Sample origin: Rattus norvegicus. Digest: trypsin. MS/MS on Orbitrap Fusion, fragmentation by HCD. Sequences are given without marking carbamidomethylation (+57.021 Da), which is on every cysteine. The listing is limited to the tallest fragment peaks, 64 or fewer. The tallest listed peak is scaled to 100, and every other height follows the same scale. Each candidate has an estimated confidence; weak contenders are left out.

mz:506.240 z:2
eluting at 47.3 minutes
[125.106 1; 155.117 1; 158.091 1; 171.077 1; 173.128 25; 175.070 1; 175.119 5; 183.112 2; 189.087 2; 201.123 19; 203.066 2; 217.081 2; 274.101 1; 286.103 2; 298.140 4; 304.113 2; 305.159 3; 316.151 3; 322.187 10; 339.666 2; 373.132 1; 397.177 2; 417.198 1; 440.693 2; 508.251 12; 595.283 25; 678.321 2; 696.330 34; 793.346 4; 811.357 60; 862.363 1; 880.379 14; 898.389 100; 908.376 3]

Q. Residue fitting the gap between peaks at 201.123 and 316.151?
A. Between the peaks lies a gap of 115.028, matching aspartate (D), for which the residue mass is 115.027.

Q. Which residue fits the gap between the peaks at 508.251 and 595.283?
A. Gap 87.032: serine (S), residue mass 87.032.

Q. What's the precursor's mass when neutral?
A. First m/z − 1.00728, then × 2: 1010.465 Da.

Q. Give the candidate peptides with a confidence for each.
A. ISDTSGEFR - 0.99

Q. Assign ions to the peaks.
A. 158.091 -> y_1-NH3; 171.077 -> int TS-H2O; 173.128 -> a_2; 175.070 -> int SD-CO; 175.119 -> y_1; 183.112 -> b_2-H2O; 189.087 -> int TS; 201.123 -> b_2; 203.066 -> int SD; 217.081 -> int DT; 274.101 -> int SGE; 286.103 -> int SDT-H2O; 304.113 -> int SDT; 305.159 -> y_2-NH3; 316.151 -> b_3; 322.187 -> y_2; 339.666 -> y_6-H2O++; 397.177 -> y_7-H2O++; 417.198 -> b_4; 440.693 -> y_8-H2O++; 508.251 -> y_4; 595.283 -> y_5; 678.321 -> y_6-H2O; 696.330 -> y_6; 793.346 -> y_7-H2O; 811.357 -> y_7; 880.379 -> y_8-H2O; 898.389 -> y_8

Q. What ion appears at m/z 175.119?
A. m/z: 175.119 | Ion: y_1 | Description: the last residue (R), charge 1+

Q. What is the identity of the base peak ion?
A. m/z 898.389 is due to y_8, that is, the last 8 residues (SDTSGEFR), charge 1+.

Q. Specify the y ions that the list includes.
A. y1, y2, y4, y5, y6, y7 and y8.

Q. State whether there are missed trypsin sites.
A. Missed cleavages: none.